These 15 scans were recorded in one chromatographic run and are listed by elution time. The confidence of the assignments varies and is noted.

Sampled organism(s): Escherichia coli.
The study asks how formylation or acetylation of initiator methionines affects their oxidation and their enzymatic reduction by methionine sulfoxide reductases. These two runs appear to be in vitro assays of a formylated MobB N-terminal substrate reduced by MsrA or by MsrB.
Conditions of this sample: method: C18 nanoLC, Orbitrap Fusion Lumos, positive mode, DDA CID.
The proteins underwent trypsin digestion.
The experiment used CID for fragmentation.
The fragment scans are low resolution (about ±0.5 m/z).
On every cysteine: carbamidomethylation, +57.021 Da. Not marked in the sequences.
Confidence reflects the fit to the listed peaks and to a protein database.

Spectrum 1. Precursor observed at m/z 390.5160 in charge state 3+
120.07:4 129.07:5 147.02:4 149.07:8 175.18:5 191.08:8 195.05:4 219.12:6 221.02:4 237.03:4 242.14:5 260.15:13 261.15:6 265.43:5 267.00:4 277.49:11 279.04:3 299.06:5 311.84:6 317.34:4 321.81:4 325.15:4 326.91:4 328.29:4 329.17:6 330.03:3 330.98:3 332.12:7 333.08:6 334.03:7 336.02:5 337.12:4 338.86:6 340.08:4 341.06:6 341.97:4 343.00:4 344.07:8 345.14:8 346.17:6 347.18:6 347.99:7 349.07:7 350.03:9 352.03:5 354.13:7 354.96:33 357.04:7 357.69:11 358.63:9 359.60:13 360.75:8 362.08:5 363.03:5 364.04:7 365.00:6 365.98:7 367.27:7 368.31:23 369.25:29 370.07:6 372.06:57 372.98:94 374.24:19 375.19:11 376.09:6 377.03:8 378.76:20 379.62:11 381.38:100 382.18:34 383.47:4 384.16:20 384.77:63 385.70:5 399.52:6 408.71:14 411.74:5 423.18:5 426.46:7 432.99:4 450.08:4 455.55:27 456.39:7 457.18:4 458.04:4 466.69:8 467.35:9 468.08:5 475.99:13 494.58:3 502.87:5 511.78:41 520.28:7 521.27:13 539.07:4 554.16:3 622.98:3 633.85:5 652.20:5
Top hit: FAEHHQ(deam)TGNK
Est. probability: 85%
Lower-ranked matches: FAEHHQTGN(deam)K, 5%
Source protein: Glutamine--tRNA ligase (glnS, Q8X9H8) | Position in protein: 196-205
Ion assignments for the first candidate: 219.12 b(2), 384.77 precursor-H2O 3+, 455.55 b(8) 2+, 467.35 y(8)-H2O 2+ or b(4)-H2O, 511.78 y(9) 2+

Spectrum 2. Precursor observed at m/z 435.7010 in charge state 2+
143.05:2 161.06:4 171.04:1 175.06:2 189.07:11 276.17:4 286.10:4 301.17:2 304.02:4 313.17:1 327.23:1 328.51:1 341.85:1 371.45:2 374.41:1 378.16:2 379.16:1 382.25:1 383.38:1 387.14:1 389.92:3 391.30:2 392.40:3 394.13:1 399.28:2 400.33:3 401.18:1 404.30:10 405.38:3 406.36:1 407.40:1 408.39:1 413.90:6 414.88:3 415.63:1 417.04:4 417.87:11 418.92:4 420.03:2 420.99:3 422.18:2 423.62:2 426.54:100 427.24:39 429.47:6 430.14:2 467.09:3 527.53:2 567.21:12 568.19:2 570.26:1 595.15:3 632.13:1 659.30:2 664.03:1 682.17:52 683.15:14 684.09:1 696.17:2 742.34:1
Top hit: STDYQTR
Est. probability: 99%
Source protein: D-tagatose-1,6-bisphosphate aldolase subunit GatZ (gatZ, Q8X7H4) | Position in protein: 258-264
Ion assignments: 161.06 a(2), 175.06 y(1), 189.07 b(2), 286.10 b(3)-H2O, 304.02 b(3), 404.30 y(3), 405.38 y(3) isotope, 426.54 precursor-H2O 2+, 467.09 b(4), 567.21 y(4), 568.19 y(4) isotope, 595.15 b(5), 682.17 y(5), 683.15 y(5) isotope, 696.17 b(6)

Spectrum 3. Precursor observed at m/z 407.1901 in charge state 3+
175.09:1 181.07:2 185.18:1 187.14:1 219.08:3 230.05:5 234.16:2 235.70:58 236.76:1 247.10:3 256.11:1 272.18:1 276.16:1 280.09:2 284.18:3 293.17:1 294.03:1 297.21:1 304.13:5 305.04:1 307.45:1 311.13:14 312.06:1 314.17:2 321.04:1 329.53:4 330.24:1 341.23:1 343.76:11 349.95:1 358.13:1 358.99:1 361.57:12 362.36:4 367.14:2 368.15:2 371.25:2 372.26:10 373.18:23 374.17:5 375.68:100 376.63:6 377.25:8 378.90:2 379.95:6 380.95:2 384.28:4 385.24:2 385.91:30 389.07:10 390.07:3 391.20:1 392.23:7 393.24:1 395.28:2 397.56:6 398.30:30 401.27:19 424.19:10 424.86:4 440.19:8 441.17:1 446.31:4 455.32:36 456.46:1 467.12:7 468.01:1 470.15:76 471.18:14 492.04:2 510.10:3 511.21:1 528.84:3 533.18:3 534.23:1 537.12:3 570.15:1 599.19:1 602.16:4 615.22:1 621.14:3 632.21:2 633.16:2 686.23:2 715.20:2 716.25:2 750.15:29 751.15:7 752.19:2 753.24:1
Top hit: M(diox)M(ox)RPGEPPTR
Est. probability: 90%
Source protein: DNA-directed RNA polymerase subunit beta (rpoB, P0A8V4) | Position in protein: 369-378
Ion assignments: 235.70 y(4) 2+, 311.13 b(2) or b(5) 2+, 373.18 y(3), 374.17 y(3) isotope, 375.68 b(6) 2+, 377.25 y(7) 2+, 401.27 precursor-H2O 3+, 424.19 b(7) 2+, 455.32 y(8) 2+, 467.12 b(3), 468.01 b(3) isotope, 470.15 y(4), 471.18 y(4) isotope, 528.84 y(9) 2+, 621.14 b(5), 750.15 b(6), 751.15 b(6) isotope

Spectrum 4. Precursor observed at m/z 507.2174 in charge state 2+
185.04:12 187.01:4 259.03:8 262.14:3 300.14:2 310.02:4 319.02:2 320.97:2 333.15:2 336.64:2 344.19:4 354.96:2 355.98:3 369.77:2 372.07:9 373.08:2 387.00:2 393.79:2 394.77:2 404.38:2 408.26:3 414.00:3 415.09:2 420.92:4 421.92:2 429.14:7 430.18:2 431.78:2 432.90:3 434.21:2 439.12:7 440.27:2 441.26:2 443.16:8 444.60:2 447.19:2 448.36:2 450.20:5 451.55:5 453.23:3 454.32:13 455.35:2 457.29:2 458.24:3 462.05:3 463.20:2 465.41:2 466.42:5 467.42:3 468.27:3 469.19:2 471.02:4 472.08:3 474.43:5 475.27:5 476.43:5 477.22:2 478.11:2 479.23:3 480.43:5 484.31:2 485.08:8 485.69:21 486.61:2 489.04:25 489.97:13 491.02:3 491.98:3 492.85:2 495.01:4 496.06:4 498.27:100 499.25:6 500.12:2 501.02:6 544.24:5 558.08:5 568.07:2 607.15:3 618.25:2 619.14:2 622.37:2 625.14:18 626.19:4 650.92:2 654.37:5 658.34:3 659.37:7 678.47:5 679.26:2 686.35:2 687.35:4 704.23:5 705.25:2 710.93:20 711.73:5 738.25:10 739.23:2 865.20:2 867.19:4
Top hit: QM(ox)LGEEM(diox)K
Est. probability: 90%
Source protein: Malate synthase A (aceB, P08997) | Position in protein: 481-488
Ion assignments: 259.03 b(2)-NH3, 310.02 y(2), 372.07 b(3)-NH3, 373.08 b(3)-NH3 isotope, 429.14 b(4)-NH3, 430.18 b(4)-NH3 isotope, 439.12 y(3), 440.27 y(3) isotope, 498.27 precursor-H2O 2+, 568.07 y(4), 607.15 y(5)-H2O, 625.14 y(5), 626.19 y(5) isotope, 704.23 b(6), 705.25 b(6) isotope, 738.25 y(6), 739.23 y(6) isotope

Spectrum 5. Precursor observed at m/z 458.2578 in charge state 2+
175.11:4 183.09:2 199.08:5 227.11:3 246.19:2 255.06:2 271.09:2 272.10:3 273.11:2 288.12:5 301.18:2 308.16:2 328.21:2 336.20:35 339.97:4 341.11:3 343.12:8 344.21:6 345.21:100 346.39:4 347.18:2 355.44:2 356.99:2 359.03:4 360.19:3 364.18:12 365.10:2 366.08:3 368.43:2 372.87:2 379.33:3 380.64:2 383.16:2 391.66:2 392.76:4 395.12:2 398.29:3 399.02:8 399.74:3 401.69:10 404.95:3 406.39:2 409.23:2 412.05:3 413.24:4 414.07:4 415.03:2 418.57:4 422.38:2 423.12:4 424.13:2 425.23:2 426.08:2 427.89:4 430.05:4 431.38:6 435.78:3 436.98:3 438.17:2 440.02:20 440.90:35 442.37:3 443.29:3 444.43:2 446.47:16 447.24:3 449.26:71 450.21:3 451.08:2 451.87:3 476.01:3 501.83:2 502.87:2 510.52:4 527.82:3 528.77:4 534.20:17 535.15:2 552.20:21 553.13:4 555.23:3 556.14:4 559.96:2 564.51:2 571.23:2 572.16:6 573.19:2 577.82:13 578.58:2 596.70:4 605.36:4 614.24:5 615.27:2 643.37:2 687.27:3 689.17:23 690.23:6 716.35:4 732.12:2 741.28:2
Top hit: LLHTM(diox)LR
Est. probability: 90%
Source protein: Lactoylglutathione lyase (gloA, P0AC82) | Position in protein: 3-9
Ion assignments: 175.11 y(1), 199.08 a(2), 227.11 b(2), 288.12 y(2), 336.20 a(3), 345.21 y(5) 2+, 364.18 b(3), 365.10 b(3) isotope, 401.69 y(6) 2+, 449.26 precursor-H2O 2+, 534.20 y(4)-H2O, 552.20 y(4), 553.13 y(4) isotope, 689.17 y(5), 690.23 y(5) isotope

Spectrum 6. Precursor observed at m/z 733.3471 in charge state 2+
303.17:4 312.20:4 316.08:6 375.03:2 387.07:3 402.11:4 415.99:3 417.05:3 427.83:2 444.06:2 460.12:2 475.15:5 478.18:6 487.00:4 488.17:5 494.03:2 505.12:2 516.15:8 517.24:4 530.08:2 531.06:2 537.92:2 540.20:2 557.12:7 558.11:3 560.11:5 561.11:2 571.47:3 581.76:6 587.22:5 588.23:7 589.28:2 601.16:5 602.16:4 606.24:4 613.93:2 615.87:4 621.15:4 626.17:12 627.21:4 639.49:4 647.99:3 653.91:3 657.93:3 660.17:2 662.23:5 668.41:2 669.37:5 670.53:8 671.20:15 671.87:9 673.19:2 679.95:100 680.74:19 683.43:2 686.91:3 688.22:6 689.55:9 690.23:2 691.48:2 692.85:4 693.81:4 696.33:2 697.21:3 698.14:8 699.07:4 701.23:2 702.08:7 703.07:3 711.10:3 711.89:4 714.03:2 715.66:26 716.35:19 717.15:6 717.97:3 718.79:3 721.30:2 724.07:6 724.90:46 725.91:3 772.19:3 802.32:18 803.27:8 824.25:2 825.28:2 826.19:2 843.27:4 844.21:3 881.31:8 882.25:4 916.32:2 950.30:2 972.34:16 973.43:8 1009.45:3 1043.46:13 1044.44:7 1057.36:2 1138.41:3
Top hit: M(diox)CVAGLNTANVQR
Est. probability: 90%
Source protein: Aromatic-amino-acid aminotransferase (tyrB, P04693) | Position in protein: 376-388
Ion assignments: 402.11 y(3), 494.03 b(4), 516.15 y(4), 517.24 y(4) isotope, 587.22 y(5), 671.20 y(6)-NH3, 688.22 y(6), 802.32 y(7), 803.27 y(7) isotope, 950.30 b(9), 972.34 y(9), 973.43 y(9) isotope, 1043.46 y(10), 1044.44 y(10) isotope

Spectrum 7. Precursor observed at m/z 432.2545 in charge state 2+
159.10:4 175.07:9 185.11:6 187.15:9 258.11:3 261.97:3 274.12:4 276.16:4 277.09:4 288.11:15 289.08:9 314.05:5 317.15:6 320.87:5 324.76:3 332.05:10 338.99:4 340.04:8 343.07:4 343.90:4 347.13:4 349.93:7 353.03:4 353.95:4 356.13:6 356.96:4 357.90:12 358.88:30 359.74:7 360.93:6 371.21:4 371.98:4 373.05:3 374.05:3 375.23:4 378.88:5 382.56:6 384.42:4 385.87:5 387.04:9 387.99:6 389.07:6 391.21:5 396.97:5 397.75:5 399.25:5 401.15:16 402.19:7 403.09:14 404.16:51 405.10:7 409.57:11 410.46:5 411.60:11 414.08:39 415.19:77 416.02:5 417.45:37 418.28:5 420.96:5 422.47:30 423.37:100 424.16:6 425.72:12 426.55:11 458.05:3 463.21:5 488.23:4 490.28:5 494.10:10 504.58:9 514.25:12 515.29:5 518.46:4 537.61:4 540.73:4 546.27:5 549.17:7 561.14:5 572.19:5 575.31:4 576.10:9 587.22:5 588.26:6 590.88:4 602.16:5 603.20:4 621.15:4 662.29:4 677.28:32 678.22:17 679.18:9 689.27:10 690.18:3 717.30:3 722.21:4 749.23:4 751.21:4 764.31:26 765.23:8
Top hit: VSM(diox)LLIR
Est. probability: 90%
Source protein: Magnesium-transporting ATPase, P-type 1 (mgtA, P0ABB9) | Position in protein: 288-294
Ion assignments: 159.10 a(2), 175.07 y(1), 288.11 y(2), 332.05 b(3)-H2O, 401.15 y(3), 423.37 precursor-H2O 2+, 463.21 b(4), 514.25 y(4), 515.29 y(4) isotope, 576.10 b(5), 677.28 y(5), 678.22 y(5) isotope, 689.27 b(6), 690.18 b(6) isotope, 764.31 y(6), 765.23 y(6) isotope

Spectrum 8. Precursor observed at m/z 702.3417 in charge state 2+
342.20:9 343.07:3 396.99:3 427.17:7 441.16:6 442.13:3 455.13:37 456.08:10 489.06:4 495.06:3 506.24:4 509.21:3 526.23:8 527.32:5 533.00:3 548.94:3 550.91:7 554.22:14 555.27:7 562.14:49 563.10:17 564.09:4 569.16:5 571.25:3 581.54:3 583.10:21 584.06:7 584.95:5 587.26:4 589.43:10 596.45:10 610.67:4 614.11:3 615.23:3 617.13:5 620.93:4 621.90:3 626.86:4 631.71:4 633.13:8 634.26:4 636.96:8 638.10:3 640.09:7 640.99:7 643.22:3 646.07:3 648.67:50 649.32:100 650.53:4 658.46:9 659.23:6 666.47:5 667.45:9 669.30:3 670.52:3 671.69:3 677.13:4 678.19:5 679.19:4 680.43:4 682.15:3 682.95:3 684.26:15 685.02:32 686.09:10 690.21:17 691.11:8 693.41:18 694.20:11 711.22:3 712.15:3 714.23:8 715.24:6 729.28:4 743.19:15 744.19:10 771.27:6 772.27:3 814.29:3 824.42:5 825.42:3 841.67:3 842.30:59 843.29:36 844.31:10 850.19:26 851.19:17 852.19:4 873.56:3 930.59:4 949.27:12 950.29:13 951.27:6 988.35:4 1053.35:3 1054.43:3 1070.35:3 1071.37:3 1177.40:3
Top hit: LLDIVCGAP(ox)NCR
Est. probability: 70%
Lower-ranked matches: none of these, 30%
Ion assignments: 342.20 b(3), 427.17 a(4), 455.13 b(4), 456.08 b(4) isotope, 526.23 a(5), 554.22 b(5), 555.27 b(5) isotope, 562.14 y(4), 563.10 y(4) isotope, 589.43 y(10) 2+, 633.13 y(5), 634.26 y(5) isotope, 690.21 y(6), 691.11 y(6) isotope, 693.41 precursor-H2O 2+, 714.23 b(6), 771.27 b(7), 772.27 b(7) isotope, 842.30 b(8), 843.29 b(8) isotope, 850.19 y(7), 851.19 y(7) isotope, 949.27 y(8), 1177.40 y(10)

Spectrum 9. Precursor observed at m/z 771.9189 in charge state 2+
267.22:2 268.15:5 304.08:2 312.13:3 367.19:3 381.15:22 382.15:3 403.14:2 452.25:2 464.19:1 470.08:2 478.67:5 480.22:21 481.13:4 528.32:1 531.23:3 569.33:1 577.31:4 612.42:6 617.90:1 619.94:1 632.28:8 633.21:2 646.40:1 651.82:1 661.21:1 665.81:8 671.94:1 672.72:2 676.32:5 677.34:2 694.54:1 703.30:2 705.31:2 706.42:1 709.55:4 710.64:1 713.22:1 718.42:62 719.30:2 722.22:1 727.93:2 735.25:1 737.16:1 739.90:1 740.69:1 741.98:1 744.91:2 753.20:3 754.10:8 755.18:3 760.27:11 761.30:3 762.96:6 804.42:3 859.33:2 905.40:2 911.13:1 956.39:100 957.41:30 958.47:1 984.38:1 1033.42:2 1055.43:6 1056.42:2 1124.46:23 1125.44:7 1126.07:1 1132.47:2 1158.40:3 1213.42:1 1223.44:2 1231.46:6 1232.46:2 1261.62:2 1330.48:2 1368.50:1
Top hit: no confident match

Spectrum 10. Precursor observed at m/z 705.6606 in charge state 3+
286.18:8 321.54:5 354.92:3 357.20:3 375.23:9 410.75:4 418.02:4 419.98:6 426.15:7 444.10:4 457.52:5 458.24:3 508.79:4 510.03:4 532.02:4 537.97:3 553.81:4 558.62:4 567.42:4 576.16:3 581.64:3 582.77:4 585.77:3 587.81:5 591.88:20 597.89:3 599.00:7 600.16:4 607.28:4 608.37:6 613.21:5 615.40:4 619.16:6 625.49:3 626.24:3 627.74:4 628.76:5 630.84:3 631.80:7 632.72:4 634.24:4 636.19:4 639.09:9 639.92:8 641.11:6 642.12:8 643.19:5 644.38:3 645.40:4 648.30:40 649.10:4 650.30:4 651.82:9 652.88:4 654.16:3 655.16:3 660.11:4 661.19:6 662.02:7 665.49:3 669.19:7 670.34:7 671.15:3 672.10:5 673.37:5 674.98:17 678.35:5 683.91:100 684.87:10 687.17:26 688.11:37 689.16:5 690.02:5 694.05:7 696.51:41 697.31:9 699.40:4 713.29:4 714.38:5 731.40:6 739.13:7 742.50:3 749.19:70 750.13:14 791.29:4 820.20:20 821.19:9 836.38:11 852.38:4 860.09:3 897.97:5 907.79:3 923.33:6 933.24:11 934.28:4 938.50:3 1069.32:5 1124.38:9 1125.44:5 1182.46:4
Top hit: EQDAPITADQLLAP(ox)CDGER
Est. probability: 70%
Lower-ranked matches: none of these, 30%
Ion assignments: 375.23 y(6) 2+, 444.10 b(4), 591.88 b(11) 2+, 639.09 b(12)-H2O 2+, 648.30 b(12) 2+, 654.16 b(6), 674.98 b(13)-H2O 2+, 683.91 b(13) 2+, 749.19 y(6), 750.13 y(6) isotope, 820.20 y(7), 821.19 y(7) isotope, 836.38 y(15) 2+, 933.24 y(8), 934.28 y(8) isotope, 1069.32 b(10), 1182.46 b(11)

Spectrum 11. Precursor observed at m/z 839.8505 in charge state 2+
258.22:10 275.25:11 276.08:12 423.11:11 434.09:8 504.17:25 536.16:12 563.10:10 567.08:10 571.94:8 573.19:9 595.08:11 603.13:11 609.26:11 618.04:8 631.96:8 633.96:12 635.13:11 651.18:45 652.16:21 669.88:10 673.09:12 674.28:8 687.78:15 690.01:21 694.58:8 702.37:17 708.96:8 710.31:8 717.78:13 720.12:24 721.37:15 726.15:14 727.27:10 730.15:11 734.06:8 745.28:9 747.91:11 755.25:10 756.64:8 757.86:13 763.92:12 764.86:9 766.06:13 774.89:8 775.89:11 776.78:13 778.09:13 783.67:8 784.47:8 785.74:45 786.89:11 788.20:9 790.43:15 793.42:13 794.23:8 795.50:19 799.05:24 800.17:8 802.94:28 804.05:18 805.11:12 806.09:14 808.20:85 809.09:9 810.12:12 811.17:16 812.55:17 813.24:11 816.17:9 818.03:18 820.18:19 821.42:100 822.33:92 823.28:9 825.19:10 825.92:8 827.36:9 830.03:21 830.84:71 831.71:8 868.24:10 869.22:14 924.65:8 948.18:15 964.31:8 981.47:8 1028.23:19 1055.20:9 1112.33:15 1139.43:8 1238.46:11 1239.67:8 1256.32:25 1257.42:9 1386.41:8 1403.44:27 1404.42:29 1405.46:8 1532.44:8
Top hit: none found

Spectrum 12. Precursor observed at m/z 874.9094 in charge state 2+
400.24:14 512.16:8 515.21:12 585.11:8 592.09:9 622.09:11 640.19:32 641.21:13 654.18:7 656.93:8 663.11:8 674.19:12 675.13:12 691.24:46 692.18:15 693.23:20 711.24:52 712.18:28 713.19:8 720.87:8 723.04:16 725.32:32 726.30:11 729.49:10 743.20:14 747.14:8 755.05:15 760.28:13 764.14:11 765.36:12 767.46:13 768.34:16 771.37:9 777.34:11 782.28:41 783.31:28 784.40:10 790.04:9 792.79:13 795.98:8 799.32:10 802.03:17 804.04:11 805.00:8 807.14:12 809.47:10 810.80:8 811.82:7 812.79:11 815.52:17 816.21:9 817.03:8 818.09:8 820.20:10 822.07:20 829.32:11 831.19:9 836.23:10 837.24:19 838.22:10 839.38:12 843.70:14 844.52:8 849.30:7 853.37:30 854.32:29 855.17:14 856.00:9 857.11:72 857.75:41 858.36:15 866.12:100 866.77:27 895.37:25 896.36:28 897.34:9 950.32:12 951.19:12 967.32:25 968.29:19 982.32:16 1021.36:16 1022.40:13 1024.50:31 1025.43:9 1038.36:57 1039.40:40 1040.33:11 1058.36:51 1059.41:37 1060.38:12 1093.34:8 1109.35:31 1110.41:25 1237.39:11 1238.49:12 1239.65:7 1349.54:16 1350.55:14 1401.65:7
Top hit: YDANNIYLAAQYTQT
Est. probability: 90%
Source protein: Outer membrane porin C (ompC, Q8XE41) | Position in protein: 244-258
Ion assignments: 512.16 y(4), 640.19 y(5), 641.21 y(5) isotope, 663.11 a(6), 674.19 b(6)-NH3, 691.24 b(6), 692.18 b(6) isotope, 693.23 y(6)-H2O, 711.24 y(6), 712.18 y(6) isotope, 782.28 y(7), 836.23 b(7)-H2O, 837.24 b(7)-NH3, 838.22 b(7)-NH3 isotope, 866.12 precursor-H2O 2+, 895.37 y(8), 950.32 b(8)-NH3, 967.32 b(8), 968.29 b(8) isotope, 1021.36 b(9)-NH3, 1022.40 b(9)-NH3 isotope, 1038.36 b(9), 1039.40 b(9) isotope, 1058.36 y(9), 1059.41 y(9) isotope, 1109.35 b(10), 1110.41 b(10) isotope

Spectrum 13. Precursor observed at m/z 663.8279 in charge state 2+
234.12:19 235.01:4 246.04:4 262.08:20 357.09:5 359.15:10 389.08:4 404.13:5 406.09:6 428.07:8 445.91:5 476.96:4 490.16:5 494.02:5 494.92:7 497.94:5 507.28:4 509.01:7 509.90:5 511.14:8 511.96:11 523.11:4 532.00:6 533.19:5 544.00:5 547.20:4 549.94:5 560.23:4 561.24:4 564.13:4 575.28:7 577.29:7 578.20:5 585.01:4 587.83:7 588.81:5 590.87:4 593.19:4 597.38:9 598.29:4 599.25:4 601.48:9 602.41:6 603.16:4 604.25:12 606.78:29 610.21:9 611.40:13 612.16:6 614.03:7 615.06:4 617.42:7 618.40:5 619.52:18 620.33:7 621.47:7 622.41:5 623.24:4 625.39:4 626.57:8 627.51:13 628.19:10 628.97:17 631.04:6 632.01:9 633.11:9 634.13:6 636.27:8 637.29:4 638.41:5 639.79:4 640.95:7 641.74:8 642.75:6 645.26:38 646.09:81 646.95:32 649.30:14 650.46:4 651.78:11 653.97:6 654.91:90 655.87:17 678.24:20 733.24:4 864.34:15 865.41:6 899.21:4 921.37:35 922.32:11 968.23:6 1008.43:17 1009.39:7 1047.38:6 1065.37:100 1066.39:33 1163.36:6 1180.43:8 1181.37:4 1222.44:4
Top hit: NFGSGWTW(diox)LVK
Est. probability: 90%
Source protein: Superoxide dismutase [Fe] (sodB, P0AGD5) | Position in protein: 118-128
Ion assignments: 234.12 a(2), 246.04 y(2), 262.08 b(2), 359.15 y(3), 389.08 b(4)-NH3, 406.09 b(4), 560.23 y(4)-NH3, 577.29 y(4), 606.78 y(10) 2+, 649.30 b(6), 650.46 b(6) isotope, 654.91 precursor-H2O 2+, 678.24 y(5), 733.24 b(7)-NH3, 864.34 y(6), 865.41 y(6) isotope, 921.37 y(7), 922.32 y(7) isotope, 968.23 b(8), 1008.43 y(8), 1009.39 y(8) isotope, 1047.38 y(9)-H2O, 1065.37 y(9), 1066.39 y(9) isotope, 1163.36 b(10)-NH3, 1180.43 b(10), 1181.37 b(10) isotope

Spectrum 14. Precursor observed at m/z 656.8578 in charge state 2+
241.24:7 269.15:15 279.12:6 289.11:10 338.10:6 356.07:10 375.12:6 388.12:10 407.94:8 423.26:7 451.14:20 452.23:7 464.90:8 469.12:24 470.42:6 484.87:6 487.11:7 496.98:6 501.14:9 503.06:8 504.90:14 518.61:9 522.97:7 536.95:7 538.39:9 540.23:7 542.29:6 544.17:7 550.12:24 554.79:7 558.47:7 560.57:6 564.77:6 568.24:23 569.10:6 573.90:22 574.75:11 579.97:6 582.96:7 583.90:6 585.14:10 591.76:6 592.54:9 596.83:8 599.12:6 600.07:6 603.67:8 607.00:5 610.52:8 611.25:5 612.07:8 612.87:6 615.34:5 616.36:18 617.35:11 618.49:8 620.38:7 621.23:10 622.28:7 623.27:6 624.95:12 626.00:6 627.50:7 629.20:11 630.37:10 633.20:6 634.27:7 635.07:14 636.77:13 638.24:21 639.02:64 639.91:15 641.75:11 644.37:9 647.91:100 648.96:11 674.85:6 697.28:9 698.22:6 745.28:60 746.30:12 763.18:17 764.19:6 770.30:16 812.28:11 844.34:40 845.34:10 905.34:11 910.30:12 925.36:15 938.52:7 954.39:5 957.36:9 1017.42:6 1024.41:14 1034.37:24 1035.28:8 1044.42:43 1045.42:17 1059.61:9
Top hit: (+26)-LESLVEDLVNR
Est. probability: 75%
Lower-ranked matches: none of these, 25%
Ion assignments: 269.15 b(2), 289.11 y(2), 338.10 b(3)-H2O, 356.07 b(3), 388.12 y(3), 451.14 b(4)-H2O, 452.23 b(4)-H2O isotope, 469.12 b(4), 501.14 y(4), 540.23 a(5), 568.24 b(5), 569.10 b(5) isotope, 616.36 y(5), 647.91 precursor-H2O 2+, 697.28 b(6), 745.28 y(6), 746.30 y(6) isotope, 812.28 b(7), 844.34 y(7), 845.34 y(7) isotope, 925.36 b(8), 957.36 y(8), 1024.41 b(9), 1044.42 y(9), 1045.42 y(9) isotope

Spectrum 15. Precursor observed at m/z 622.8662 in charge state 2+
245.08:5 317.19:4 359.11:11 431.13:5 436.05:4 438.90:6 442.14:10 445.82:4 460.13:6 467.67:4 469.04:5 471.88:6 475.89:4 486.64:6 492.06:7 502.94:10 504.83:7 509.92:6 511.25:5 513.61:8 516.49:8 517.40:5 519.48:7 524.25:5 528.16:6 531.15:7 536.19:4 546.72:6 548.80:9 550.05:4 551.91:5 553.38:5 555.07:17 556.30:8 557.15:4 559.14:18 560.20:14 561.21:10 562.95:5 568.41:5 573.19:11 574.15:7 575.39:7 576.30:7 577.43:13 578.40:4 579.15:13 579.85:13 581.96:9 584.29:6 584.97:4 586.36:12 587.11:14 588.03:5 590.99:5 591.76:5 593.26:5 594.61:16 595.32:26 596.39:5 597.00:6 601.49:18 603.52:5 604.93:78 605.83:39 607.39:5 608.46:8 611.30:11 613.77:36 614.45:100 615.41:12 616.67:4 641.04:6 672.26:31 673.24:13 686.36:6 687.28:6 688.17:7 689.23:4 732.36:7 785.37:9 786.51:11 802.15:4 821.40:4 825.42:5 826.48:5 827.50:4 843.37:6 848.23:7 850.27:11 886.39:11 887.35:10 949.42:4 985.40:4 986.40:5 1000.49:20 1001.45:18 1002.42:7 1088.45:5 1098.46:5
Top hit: (+26)-FANTLLELGIK
Est. probability: 85%
Lower-ranked matches: none of these, 15%
Source protein: Acetyl-coenzyme A synthetase (acs, P27550) | Position in protein: 120-130
Ion assignments: 245.08 b(2), 317.19 y(3), 359.11 b(3), 442.14 b(4)-H2O, 460.13 b(4), 555.07 b(5)-H2O, 559.14 y(5), 573.19 b(5), 613.77 precursor-H2O 2+, 672.26 y(6), 673.24 y(6) isotope, 686.36 b(6), 785.37 y(7), 886.39 y(8), 985.40 b(9), 1000.49 y(9), 1098.46 b(10)